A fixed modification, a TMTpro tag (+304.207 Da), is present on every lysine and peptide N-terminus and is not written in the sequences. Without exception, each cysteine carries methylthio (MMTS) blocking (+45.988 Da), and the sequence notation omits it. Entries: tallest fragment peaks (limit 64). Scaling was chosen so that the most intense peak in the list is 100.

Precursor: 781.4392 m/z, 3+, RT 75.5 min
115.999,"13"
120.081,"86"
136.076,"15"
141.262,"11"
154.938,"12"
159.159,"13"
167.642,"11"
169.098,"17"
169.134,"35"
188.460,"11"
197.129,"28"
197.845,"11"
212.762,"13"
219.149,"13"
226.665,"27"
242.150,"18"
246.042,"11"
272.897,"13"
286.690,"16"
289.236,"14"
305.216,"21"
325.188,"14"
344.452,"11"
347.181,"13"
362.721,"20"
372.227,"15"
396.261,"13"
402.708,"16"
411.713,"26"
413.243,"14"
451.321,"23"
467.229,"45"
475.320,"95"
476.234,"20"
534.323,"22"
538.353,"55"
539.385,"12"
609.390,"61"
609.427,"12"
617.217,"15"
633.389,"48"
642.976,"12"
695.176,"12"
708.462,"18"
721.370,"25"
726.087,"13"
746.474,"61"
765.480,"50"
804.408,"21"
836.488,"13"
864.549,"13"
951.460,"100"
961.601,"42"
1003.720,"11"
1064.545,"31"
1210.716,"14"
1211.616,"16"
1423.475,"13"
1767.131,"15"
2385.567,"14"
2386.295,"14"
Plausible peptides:
#1 GLPCTELFVAPVGVASK, confident
Elemental formula: C94[13C]14H178N20[15N]4O28S2 | Calculated monoisotopic mass: 2341.3035 Da | Intensity explained: 51% | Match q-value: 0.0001 | Organism: Homo sapiens | Precursor neutral mass: 2341.296 Da | Residues whose order the peaks leave open: G1-L2, P3-C4, T5-E6, V9-A10
Identified fragments: 120.081 -> imm F, 169.098 -> internal AP, 169.134 -> internal PV-CO, 197.129 -> internal PV, 305.216 -> whole tag, 325.188 -> internal APVG, 451.321 -> y1, 475.320 -> b2, 538.353 -> y2, 609.390 -> y3, 708.462 -> y4, 721.370 -> b4, 765.480 -> y5, 804.408 -> b5-H2O, 864.549 -> y6, 951.460 -> b6, 961.601 -> y7, 1064.545 -> b7, 1211.616 -> b8

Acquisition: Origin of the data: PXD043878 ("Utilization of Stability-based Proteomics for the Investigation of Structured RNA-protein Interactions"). The analysed material came from Homo sapiens. Sample conditions: strain: LNCaP; material: nuclear lysate. The proteins had been digested by trypsin. The mass spectrometer used was Orbitrap Exploris 480, with HCD as the fragmentation method.